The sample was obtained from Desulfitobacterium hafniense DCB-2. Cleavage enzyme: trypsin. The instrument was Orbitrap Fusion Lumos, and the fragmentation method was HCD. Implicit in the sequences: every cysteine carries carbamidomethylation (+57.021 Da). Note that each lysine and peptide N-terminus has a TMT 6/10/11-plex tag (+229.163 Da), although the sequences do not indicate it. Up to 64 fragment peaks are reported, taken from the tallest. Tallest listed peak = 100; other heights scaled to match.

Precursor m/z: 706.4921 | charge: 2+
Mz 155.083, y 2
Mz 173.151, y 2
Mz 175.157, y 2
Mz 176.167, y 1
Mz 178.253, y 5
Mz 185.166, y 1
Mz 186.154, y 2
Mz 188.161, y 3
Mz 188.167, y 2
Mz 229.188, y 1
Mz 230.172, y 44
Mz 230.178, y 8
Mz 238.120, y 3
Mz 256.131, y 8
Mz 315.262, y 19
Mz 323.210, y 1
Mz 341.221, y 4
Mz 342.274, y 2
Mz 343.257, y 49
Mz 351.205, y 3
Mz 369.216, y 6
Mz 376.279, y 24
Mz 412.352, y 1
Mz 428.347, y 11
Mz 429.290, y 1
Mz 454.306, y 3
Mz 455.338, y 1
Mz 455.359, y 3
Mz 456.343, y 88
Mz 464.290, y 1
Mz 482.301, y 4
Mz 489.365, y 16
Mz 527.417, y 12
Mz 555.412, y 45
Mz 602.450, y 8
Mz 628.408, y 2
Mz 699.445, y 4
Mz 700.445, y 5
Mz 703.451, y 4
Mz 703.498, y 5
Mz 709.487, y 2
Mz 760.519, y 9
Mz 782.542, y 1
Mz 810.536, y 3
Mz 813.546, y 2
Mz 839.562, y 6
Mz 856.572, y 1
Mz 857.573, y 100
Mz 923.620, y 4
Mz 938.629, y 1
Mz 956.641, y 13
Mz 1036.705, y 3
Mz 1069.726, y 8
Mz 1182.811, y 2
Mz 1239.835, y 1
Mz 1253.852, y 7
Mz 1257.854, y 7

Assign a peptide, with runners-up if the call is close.
- LLVPGTLLK | 99%

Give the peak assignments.
376.279 = y1; 489.365 = y2; 602.450 = y3; 703.498 = y4; 760.519 = y5; 857.573 = y6; 429.290 = y6++; 956.641 = y7; 1069.726 = y8; 343.257 = b1; 456.343 = b2; 555.412 = b3; 709.487 = b5; 810.536 = b6; 923.620 = b7; 1036.705 = b8; 839.562 = y6-H2O; 938.629 = y7-H2O; 315.262 = a1; 428.347 = a2; 527.417 = a3; 782.542 = a6; 155.083 = internal PG; 238.120 = internal PGT-H2O; 256.131 = internal PGT; 369.216 = internal PGTL; 482.301 = internal PGTLL; 230.172 = tag ion